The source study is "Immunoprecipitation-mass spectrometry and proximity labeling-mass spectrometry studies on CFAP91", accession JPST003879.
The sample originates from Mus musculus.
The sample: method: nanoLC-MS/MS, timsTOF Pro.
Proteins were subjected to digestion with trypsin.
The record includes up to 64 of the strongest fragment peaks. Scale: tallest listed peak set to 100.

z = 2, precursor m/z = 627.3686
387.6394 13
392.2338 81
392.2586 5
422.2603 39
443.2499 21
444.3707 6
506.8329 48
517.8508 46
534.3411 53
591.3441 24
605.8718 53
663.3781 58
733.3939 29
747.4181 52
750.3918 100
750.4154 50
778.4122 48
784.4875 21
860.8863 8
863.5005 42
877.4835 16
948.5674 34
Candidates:
* (cam)-HILLESIPFK - 0.20
* H(cam)ILLESIPFK - 0.10
Observed mass: 1252.723 Da
Fragment matches for the leading candidate: 534.34 b4, 663.38 b5, 750.42 b6, 863.50 b7, 443.25 internal LLES